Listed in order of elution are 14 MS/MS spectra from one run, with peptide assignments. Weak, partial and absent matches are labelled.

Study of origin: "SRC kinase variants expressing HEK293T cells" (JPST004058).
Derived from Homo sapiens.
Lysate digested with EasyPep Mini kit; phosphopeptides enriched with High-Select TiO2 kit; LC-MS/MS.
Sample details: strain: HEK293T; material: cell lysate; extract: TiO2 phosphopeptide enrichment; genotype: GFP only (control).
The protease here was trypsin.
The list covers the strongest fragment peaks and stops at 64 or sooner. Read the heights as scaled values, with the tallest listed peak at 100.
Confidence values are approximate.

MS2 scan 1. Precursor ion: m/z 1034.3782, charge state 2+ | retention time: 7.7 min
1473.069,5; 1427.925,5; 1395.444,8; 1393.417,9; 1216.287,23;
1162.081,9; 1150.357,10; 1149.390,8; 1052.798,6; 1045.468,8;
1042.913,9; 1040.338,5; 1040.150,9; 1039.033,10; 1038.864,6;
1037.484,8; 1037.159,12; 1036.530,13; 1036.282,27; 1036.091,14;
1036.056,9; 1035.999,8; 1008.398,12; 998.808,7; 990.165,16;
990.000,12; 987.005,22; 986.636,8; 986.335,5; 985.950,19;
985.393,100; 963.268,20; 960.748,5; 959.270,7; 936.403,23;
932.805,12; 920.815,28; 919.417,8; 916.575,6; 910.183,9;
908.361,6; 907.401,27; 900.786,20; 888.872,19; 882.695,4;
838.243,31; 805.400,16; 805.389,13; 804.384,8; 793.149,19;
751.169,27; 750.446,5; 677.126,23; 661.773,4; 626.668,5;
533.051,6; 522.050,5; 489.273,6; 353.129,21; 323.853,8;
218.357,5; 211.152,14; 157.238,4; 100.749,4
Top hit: KGS[+79.9663]GS[+79.9663]EQEGEDEEGGERK
Confidence: very likely, 90%
Other candidates: none
Labelled peaks: precursor-H3PO4(2+) 985.393; b3 353.129; b8 963.268; y16-H2O(2+) 932.805; b12 1393.417; y8 919.417; y7 804.384; y4 489.273

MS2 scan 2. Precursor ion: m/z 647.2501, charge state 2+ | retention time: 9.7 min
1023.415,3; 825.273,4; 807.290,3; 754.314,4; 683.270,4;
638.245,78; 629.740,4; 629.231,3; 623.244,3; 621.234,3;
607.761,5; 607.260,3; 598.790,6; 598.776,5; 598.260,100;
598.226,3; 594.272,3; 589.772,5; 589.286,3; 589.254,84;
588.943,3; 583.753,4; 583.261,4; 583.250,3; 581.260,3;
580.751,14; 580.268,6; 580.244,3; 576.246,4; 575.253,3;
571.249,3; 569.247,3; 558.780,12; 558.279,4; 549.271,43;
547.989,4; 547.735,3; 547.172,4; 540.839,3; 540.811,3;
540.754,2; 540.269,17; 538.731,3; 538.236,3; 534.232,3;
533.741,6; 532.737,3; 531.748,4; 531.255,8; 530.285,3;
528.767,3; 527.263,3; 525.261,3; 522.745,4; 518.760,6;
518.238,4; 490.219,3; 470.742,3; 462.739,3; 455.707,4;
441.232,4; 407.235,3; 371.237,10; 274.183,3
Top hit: ESS[+79.9663]RDTS[+79.9663]PVR
Confidence: likely, 80%
Other candidates: ES[+79.9663]SRDTS[+79.9663]PVR [long shot, 15%]
The peaks do not settle the modification site.
Labelled peaks, assuming the first: precursor-H3PO4(2+) 598.260; precursor-H2O(2+) 638.245; y3 371.237; y9-H3PO4(2+) 533.741; y7(2+) 455.707; b7-H3PO4 825.273; y6 754.314; y4 538.236; y2 274.183; y8-H3PO4(2+) 490.219

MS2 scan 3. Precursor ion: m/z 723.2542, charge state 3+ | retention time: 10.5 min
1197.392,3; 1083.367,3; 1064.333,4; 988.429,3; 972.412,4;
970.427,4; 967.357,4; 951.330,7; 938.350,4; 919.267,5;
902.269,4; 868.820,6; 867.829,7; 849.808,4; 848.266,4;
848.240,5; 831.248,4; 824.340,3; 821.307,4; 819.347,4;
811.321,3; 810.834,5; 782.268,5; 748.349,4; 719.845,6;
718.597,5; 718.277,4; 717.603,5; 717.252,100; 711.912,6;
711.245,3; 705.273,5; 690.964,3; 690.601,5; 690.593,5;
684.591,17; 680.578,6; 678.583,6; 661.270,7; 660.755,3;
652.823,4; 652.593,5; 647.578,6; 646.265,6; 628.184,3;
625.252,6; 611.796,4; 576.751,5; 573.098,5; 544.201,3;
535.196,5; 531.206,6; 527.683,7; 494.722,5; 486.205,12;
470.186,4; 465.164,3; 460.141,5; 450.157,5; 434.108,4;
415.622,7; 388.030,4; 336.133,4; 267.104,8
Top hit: EHS[+79.9663]PDSDAYNS[+79.9663]GDDKNEK
Confidence: likely, 75%
Other candidates: EHS[+79.9663]PDSDAY[+79.9663]NSGDDKNEK [long shot, 15%]
The peaks do not settle the modification site.
Labelled peaks, assuming the first: precursor-H2O(3+) 717.252; b2 267.104; y16(2+) 951.330; y15(2+) 867.829; b7-H2O(2+) 415.622; y10(2+) 625.252; b7 848.240; y9-H3PO4(2+) 494.722; y9-NH3(2+) 535.196; b8 919.267; precursor-H3PO4(3+) 690.593; b8(2+) 460.141; b3-H3PO4 336.133; y12(2+) 718.277; b9-H2O 1064.333; b8-H3PO4 821.307; b3 434.108; y6 748.349; y11(2+) 660.755; b5-H2O 628.184; y9-H3PO4 988.429

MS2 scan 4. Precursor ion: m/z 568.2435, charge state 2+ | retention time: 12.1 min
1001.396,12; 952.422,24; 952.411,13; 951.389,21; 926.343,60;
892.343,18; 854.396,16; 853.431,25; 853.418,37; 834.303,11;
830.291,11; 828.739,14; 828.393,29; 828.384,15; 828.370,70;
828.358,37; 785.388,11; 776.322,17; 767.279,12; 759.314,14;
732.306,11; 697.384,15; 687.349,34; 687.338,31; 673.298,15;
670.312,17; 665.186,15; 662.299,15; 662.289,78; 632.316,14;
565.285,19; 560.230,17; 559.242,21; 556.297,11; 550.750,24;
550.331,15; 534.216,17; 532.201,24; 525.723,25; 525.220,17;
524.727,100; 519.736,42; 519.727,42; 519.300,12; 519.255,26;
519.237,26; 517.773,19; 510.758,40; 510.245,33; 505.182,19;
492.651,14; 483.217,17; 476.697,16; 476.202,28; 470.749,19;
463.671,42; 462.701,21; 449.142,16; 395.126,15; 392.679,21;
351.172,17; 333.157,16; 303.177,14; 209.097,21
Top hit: SPPS[+79.9663]PATDQR
Confidence: near certain, 99%
Other candidates: none
Labelled peaks: y9(2+) 524.727; y8-H3PO4 853.418; y6 687.338; y8(2+) 476.202; y4 519.255; y8 951.389; precursor-H2O(2+) 559.242; y6-NH3 670.312; b4-H3PO4 351.172; b4 449.142; y2 303.177

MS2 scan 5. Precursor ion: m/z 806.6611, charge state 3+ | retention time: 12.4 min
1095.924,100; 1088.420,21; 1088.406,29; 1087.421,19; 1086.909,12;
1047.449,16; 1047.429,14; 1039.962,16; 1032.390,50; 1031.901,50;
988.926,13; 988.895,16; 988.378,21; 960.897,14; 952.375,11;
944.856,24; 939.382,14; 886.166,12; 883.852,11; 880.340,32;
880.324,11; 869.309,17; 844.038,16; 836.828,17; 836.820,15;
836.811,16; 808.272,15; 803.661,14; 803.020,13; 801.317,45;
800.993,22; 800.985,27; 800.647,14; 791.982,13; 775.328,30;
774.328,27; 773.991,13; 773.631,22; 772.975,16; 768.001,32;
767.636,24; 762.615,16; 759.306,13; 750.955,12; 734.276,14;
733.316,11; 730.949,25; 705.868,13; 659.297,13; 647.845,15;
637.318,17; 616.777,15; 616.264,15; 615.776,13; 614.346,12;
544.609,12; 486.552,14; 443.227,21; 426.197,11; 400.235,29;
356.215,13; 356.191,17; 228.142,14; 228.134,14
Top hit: VQQSSESSTSS[+79.9663]PSQHEAT[+79.9663]PGAR
Confidence: toss-up, 40%
Other candidates: VQQSSESSTS[+79.9663]SPSQHEAT[+79.9663]PGAR [long shot, 10%]; VQQSSESSTSS[+79.9663]PS[+79.9663]QHEATPGAR [long shot, 10%]; VQQSSESSTSSPS[+79.9663]QHEAT[+79.9663]PGAR [long shot, 5%]
The peaks do not settle the modification site.
Labelled peaks, assuming the first: y20(2+) 1095.924; y19(2+) 1031.901; precursor-NH3(3+) M+1 801.317; y16(2+) 880.340; y4 400.235; precursor-H3PO4(3+) M+1 774.328; precursor-NH3(3+) 800.985; y20(3+) 730.949; y17(2+) 944.856; y18(2+) 988.378; b4 443.227; y20-NH3(2+) 1087.421; b3 356.191; y15(2+) 836.820; y18-H3PO4(2+) 939.382; b18-H3PO4(2+) 960.897; b2 228.134; y13-NH3(2+) 734.276; precursor-H2O(3+) 800.647; precursor-H3PO4(3+) 773.991; y11(2+) 615.776; b6 659.297; b20(2+) 1086.909; b16(2+) 883.852; b4-NH3 426.197

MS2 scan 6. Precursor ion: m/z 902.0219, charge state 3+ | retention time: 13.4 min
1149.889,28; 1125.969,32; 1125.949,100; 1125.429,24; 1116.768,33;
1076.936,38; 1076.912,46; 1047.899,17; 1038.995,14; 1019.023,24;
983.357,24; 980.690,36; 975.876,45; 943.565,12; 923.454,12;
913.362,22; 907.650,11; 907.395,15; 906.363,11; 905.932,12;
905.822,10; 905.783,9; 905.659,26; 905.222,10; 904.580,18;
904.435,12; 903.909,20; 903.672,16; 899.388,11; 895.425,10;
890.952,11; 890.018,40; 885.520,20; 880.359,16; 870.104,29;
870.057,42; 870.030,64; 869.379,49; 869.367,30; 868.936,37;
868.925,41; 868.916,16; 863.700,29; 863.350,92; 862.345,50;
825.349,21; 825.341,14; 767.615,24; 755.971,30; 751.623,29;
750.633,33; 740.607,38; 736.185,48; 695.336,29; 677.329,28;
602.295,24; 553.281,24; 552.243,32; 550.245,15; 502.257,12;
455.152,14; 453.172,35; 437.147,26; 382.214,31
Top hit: LSSSPPSGSGGGGGASSSS[+79.9663]HC[+57.0215]SGESQC[+57.0215]R
Confidence: long shot, 10%
Other candidates: LSSS[+79.9663]PPSGSGGGGGASSSSHC[+57.0215]SGESQC[+57.0215]R [long shot, 10%]; LSSSPPSGSGGGGGASSS[+79.9663]SHC[+57.0215]SGESQC[+57.0215]R [long shot, 10%]; LSSSPPSGSGGGGGASSSSHC[+57.0215]S[+79.9663]GESQC[+57.0215]R [long shot, 5%]
The peaks do not settle the modification site.
Labelled peaks, assuming the first: b22-H2O(2+) 975.876; precursor-H3PO4(3+) 869.367; b8-H2O 695.336; y8 983.357; y4 550.245

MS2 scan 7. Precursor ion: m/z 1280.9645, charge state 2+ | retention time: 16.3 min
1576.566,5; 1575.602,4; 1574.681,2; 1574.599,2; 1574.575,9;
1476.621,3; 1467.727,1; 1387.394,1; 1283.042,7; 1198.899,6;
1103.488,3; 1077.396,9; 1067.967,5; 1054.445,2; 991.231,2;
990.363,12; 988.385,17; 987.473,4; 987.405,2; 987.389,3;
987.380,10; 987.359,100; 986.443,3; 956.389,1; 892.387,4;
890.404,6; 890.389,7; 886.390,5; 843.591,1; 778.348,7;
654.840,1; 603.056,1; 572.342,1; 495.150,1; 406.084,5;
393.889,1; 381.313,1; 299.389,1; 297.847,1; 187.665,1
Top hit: SHDEDSERC[+57.0215]SDDGDNFFSFS[+79.9663]K
Confidence: long shot, 25%
Other candidates: SHDEDSERC[+57.0215]SDDGDNFFS[+79.9663]FSK [long shot, 20%]; S[+79.9663]HDEDSERC[+57.0215]SDDGDNFFSFSK [long shot, 15%]
The peaks do not settle the modification site.
Labelled peaks, assuming the first: b20-H2O(2+) 1198.899; b8 956.389

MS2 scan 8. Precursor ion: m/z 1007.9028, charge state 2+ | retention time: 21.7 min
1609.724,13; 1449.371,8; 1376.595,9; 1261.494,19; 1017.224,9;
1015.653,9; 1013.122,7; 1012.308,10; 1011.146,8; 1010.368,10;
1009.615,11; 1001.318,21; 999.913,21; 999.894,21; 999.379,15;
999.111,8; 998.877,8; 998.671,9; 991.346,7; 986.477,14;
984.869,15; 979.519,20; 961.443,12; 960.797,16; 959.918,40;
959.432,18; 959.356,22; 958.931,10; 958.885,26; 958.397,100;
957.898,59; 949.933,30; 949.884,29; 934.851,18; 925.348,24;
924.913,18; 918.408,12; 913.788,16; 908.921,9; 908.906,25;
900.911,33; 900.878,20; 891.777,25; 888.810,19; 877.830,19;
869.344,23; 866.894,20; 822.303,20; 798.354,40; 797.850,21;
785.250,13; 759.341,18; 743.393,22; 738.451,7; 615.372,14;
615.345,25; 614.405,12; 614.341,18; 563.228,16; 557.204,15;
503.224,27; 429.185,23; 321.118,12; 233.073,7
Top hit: YPQNS[+79.9663]DDEENEPQIEK
Confidence: likely, 80%
Other candidates: Y[+79.9663]PQNSDDEENEPQIEK [long shot, 5%]
The peaks do not settle the modification site.
Labelled peaks, assuming the first: b4 503.224; y6 743.393; precursor-NH3(2+) 999.379; y8 986.477; b6 785.250

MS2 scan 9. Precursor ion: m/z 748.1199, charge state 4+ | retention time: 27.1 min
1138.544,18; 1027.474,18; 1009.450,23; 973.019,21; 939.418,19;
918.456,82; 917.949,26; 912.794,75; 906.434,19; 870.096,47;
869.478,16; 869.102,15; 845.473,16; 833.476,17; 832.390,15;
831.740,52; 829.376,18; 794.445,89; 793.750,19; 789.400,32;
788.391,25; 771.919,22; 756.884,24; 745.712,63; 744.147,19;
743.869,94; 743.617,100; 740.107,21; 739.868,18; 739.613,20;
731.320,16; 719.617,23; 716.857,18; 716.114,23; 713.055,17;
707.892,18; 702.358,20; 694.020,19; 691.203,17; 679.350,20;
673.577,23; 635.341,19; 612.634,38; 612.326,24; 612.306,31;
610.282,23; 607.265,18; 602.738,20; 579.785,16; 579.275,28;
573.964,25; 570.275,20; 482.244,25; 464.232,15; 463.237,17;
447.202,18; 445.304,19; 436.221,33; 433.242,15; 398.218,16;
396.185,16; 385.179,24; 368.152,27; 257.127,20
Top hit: QQQLEEEAAKPPEPEKPVS[+79.9663]PPPVEQK
Confidence: very likely, 90%
Other candidates: none
Labelled peaks: precursor-H2O(4+) 743.617; precursor-NH3(4+) 743.869; y7 794.445; y16(3+) 612.306; y10(2+) 579.275; b3-NH3 368.152; y16(2+) 917.949; b14(2+) 788.391; b3 385.179; b9-H2O 1009.450; b5-NH3 610.282; y14-H3PO4(2+) 771.919; b2 257.127; y10-H2O(2+) 570.275; y19(3+) 702.358; b8-NH3 939.418; b9 1027.474; b10-NH3 1138.544; b13(2+) 739.868; y23(3+) 869.102

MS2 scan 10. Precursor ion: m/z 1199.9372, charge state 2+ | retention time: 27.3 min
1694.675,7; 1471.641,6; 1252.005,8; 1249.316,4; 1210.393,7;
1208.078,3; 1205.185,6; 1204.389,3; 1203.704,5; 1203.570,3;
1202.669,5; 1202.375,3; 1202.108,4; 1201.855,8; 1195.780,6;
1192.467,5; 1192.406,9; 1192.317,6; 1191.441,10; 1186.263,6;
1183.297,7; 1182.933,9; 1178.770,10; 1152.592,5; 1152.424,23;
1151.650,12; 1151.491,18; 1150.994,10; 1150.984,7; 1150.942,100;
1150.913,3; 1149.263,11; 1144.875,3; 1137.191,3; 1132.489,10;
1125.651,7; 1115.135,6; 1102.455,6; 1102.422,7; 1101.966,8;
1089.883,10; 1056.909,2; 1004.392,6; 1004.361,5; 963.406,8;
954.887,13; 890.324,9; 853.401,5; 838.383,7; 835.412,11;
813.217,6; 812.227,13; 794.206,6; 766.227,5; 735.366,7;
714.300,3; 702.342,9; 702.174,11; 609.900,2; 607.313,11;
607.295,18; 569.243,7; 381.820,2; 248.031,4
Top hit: YGGDS[+79.9663]DHPSDGETS[+79.9663]VQPMMTK
Confidence: toss-up, 55%
Other candidates: YGGDS[+79.9663]DHPSDGET[+79.9663]SVQPMMTK [long shot, 20%]; YGGDS[+79.9663]DHPS[+79.9663]DGETSVQPMMTK [long shot, 10%]
The peaks do not settle the modification site.
Labelled peaks, assuming the first: precursor-H3PO4(2+) 1150.942; y5 607.295; y17-H3PO4(2+) 954.887; b7 812.227; y19(2+) 1089.883; precursor-NH3(2+) 1191.441; y6 735.366; y9 1102.455; b7-H2O 794.206

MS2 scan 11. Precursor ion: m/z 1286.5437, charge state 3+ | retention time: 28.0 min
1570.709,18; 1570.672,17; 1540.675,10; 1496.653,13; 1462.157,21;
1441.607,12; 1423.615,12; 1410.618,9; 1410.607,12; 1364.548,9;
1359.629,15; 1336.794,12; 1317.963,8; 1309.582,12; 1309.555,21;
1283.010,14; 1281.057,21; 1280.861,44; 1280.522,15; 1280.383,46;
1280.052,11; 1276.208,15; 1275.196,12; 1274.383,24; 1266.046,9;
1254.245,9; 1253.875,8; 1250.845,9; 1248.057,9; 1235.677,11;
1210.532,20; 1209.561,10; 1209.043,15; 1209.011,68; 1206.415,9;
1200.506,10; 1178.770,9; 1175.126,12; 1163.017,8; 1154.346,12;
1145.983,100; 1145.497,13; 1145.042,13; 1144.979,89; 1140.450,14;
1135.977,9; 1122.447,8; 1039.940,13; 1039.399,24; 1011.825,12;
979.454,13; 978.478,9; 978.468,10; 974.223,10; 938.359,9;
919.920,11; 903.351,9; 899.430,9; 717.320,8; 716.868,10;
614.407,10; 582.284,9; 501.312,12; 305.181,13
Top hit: TC[+57.0215]ESSNTSATTTSIQPNLENSNSSSELNSSQS[+79.9663]ESAK
Confidence: long shot, 25%
Other candidates: TC[+57.0215]ESSNTSATTTSIQPNLENSNSSSELNSS[+79.9663]QSESAK [long shot, 20%]; TC[+57.0215]ESSNTSATTTSIQPNLENSNSSSELNS[+79.9663]SQSESAK [long shot, 15%]
The peaks do not settle the modification site.
Labelled peaks, assuming the first: y21(2+) 1144.979; y22(2+) 1209.011; precursor-NH3(3+) 1280.861; b10 1039.399; precursor-H2O(3+) 1280.522; b11 1140.450; y3 305.181; b14 1441.607; b14-H2O 1423.615; y22-NH3(2+) 1200.506; b9 938.359; y8 903.351; y21-H2O(2+) 1135.977; b11-H2O 1122.447; precursor-H3PO4(3+) 1253.875

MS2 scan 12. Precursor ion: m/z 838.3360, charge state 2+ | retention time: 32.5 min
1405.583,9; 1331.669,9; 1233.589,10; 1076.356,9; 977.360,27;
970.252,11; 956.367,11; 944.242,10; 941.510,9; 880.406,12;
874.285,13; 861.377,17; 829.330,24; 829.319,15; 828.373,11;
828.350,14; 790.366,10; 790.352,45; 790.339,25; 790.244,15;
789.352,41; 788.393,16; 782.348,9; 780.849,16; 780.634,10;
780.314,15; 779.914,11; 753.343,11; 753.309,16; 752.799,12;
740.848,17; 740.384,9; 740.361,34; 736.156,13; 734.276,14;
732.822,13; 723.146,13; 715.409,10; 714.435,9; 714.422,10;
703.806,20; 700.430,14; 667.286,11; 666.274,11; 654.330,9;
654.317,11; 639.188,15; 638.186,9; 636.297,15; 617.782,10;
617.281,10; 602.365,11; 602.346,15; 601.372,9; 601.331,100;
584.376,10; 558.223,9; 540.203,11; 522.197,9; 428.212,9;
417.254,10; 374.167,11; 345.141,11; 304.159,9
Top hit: ATGDGS[+79.9663]S[+79.9663]PELPSLER
Confidence: near certain, 99%
Other candidates: none
Labelled peaks: y5 601.331; precursor-H3PO4(2+) 789.352; b10-H3PO4 977.360; precursor-H2O(2+) 829.330; b7 736.156; b4 345.141; y11(2+) 666.274; y3 417.254; b9-H2O 944.242; y11-H3PO4(2+) M+1 617.782; y6 714.422; y11-H3PO4(2+) 617.281; b7-H3PO4 638.186; y2 304.159; y13-H3PO4 1405.583

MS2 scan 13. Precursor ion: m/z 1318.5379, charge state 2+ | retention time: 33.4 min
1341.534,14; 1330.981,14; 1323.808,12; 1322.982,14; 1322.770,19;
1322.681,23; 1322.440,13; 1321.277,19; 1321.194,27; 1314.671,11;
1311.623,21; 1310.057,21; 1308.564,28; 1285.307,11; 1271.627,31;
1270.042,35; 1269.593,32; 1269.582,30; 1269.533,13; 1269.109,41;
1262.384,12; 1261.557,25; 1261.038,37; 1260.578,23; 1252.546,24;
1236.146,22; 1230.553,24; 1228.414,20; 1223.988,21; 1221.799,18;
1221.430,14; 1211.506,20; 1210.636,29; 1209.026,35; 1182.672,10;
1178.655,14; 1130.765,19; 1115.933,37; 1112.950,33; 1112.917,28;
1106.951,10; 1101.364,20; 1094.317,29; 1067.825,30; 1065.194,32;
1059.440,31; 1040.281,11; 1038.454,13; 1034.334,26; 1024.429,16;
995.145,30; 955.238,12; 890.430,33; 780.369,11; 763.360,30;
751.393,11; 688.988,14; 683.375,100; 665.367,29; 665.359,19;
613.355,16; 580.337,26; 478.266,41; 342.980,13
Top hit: ALDISLSS[+79.9663]GEEDEGDEEDSTAGTTK
Confidence: long shot, 20%
Other candidates: ALDISLS[+79.9663]SGEEDEGDEEDSTAGTTK [long shot, 20%]
The peaks do not settle the modification site.
Labelled peaks, assuming the first: precursor-H3PO4(2+) M+1 1270.042; y8-NH3 763.360; y7 665.359; b6 613.355; y10 1038.454; precursor-H3PO4(2+) 1269.533; y8 780.369

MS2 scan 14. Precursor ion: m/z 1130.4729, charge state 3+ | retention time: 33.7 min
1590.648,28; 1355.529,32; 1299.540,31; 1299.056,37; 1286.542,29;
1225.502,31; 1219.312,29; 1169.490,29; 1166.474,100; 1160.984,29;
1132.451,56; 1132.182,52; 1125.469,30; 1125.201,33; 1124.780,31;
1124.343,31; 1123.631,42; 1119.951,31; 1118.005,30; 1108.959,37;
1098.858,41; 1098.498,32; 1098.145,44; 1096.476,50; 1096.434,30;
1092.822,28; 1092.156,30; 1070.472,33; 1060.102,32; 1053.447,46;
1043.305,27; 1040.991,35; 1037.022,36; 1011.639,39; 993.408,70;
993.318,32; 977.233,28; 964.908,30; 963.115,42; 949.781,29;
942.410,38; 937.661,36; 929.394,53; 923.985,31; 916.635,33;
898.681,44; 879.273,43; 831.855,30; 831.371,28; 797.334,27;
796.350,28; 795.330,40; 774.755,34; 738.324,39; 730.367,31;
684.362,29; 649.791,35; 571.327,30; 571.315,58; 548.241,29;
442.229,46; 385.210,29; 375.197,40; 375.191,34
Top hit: GGVEVLESC[+57.0215]QGSSNGAQDQEASEQFGS[+79.9663]PVAER
Confidence: very likely, 90%
Other candidates: none
Labelled peaks: y18(2+) 993.408; y5 571.315; y16(2+) 929.394; b5 442.229; y9-NH3 1053.447; y3 375.197; y7 795.330; y6 738.324; y8 942.410; y9 1070.472; b11-H2O 1098.498; y17(2+) 964.908; y11 1286.542; b7 684.362; internal GVEV 385.210